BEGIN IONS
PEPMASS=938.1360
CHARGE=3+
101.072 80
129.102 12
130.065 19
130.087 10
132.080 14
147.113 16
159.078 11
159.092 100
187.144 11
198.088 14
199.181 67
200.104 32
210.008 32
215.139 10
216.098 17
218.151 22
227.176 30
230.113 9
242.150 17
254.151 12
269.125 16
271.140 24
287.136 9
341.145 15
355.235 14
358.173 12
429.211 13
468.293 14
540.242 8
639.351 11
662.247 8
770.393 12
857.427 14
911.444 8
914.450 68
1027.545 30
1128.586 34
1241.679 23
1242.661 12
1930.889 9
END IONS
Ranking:
#1 LLQSAAQAVSDEDGWLTLGSMGNHIAK (confidence 99%)
Chemical formula: C121H194N34O41S; Monoisotopic mass: 2811.3861 Da; Error: +0.0 ppm; Backbone bonds with an ion: 13 of 26; Source protein: NYN domain-containing protein (H16_A3546, Q0K5W6); Neutral mass: 2811.386 Da; Residues the ladder does not order: S4-V9, S10-W15, G22-N23, H24-I25
Interpreted peaks: immonium Q 101.072; y1-18 129.102; y1-17 130.087; y1 147.113; int. SA 159.078; immonium W 159.092; int. LT-28 187.144; int. QS-18 198.088; a2 199.181; int. AQ 200.104; int. LT 215.139; int. QS 216.098; y2 218.151; b2 227.176; int. SAA 230.113; int. LQ 242.150; int. QSA-18 269.125; int. AAQ 271.140; int. QSA 287.136; b3 355.235; int. QSAA 358.173; y8^2 429.211; y4 468.293; y6 639.351; y7 770.393; y8 857.427; y9 914.450; y10 1027.545; y11 1128.586; y12 1241.679; y18 1930.889

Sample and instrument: The origin of the sample is Cupriavidus necator H16. Promoter pull-down assays with crude protein extracts of a Ralstonia eutropha (Cupriavidus necator) H16-derived PHA copolymer-producing strain were used to find putative transcriptional regulators of the phasin gene phaP1 and the depolymerase genes phaZ3 and phaZ5. Extracts came from the growth phase (24 h, basal PHA) and the PHA-accumulation phase (72 h) on canola oil. The sample: strain: Re2058/pCB113 (derived from H16); material: promoter pull-down eluate from crude protein extract; medium: mineral salts medium with canola oil and urea; treatment: promoter DNA pull-down. Enzyme: trypsin. Instrument for these spectra: Q Exactive HF. Fragment peaks have been charge-reduced to 1+ wherever their charge could be determined.